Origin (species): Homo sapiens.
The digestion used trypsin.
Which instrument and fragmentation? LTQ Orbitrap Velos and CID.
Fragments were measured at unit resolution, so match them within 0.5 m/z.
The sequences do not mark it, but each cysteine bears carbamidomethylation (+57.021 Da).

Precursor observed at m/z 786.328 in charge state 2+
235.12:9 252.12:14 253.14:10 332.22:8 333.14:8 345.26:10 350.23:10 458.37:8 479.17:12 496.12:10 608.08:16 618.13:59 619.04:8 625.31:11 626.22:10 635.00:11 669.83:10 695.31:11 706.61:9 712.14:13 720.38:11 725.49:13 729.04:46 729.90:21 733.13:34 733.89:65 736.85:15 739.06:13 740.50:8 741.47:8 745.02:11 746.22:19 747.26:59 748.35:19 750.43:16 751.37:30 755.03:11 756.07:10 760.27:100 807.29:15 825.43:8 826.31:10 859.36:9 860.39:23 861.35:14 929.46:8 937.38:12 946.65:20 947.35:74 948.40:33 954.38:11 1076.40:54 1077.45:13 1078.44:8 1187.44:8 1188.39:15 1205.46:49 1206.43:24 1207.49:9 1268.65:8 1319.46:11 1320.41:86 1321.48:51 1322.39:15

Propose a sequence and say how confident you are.
NHDEESLECLCR[+10.0083]
Match confidence: firm, 99%

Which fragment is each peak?
252.12 [b2], 479.17 [b4-NH3], 496.12 [b4], 608.08 [b5-NH3], 618.13 [y4], 619.04 [y4+i], 712.14 [b6], 747.26 [y5], 748.35 [y5+i], 807.29 [b7-H2O], 825.43 [b7], 860.39 [y6], 861.35 [y6+i], 937.38 [b8-NH3], 947.35 [y7], 948.40 [y7+i], 954.38 [b8], 1076.40 [y8], 1077.45 [y8+i], 1187.44 [y9-H2O], 1188.39 [y9-NH3], 1205.46 [y9], 1206.43 [y9+i], 1320.41 [y10], 1321.48 [y10+i]

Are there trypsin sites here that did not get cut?
Missed cleavages: none.

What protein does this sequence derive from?
Eukaryotic translation initiation factor 4 gamma 3 (EIF4G3, O43432), residues 920 to 931 (other genes whose proteins hold it: 1).

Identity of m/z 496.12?
The ion b4 gives the peak at m/z 496.12; it corresponds to the first 4 residues (NHDE), charge 1+.